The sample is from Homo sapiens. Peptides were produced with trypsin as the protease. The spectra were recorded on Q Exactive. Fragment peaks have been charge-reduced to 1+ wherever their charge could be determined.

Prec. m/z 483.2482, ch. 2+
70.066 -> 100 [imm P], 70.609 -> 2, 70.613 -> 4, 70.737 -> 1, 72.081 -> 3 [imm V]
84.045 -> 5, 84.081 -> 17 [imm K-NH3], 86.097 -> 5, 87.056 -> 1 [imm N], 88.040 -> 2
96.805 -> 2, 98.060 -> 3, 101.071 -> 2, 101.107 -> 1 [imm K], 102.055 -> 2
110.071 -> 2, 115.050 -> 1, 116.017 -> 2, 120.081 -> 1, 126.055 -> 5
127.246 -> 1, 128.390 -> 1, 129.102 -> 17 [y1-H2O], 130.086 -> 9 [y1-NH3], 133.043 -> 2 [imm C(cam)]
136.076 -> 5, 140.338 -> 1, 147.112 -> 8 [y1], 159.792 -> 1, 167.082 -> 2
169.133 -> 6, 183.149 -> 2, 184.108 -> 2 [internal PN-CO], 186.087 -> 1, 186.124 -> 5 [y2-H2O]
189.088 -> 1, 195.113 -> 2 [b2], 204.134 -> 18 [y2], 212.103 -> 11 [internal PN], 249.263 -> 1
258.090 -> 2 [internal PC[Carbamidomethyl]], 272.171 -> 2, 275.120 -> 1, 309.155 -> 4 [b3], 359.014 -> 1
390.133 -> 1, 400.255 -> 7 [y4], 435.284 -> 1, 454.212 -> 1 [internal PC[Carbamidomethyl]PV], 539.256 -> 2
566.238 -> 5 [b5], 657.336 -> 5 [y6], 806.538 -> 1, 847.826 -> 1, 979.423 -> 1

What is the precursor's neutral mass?
964.482 Da, which is the difference m/z − 1.00728 multiplied by 2.

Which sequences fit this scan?
PPNPC[Carbamidomethyl]PVGK
Match confidence: 0.98